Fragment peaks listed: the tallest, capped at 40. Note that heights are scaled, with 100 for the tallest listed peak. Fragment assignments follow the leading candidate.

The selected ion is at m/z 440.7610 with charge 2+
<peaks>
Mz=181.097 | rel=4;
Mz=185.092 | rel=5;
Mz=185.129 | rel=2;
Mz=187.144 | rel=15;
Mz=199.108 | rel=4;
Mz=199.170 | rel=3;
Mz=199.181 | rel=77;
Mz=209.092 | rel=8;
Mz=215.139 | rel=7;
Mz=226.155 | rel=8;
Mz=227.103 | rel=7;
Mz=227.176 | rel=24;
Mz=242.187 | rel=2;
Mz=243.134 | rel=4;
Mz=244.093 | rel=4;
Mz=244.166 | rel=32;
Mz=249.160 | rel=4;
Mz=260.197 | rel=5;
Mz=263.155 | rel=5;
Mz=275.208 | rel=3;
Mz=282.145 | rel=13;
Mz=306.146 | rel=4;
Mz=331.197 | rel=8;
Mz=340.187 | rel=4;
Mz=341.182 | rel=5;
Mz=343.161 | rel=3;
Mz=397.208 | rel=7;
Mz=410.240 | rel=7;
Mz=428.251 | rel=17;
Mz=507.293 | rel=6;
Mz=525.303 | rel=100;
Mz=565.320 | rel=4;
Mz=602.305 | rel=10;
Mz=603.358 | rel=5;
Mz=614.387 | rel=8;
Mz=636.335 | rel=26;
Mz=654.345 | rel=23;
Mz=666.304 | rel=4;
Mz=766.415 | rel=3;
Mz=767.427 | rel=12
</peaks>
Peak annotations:
244.166: y(2) +PK
331.197: y(3) +S
428.251: y(4) +P
525.303: y(5) +P
263.155: y(5)++
654.345: y(6) +E
767.427: y(7) +L
227.176: b(2) +LL
226.155: y(2)-H2O
410.240: y(4)-H2O
507.293: y(5)-H2O
636.335: y(6)-H2O
199.181: a(2)
185.092: internal PS
199.108: internal EP-CO
209.092: internal EP-H2O
215.139: internal LE-CO
227.103: internal EP
243.134: internal LE
282.145: internal PPS
340.187: internal LEP
Suggested sequence: LLEPPSPK
Confidence in the match: 99%
Chemical formula: C41H69N9O12
Bonds covered: 6 of 7
Protein match: Glycosyl transferase (CT0219, Q8KFV2)
Taxon: Chlorobaculum tepidum

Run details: The sample comes from Chlorobaculum tepidum TLS. Experimental condition: material: whole cell lysate; time: 40 hours post incubation. Enzyme used for proteolysis: trypsin. Precursor fragmentation: HCD.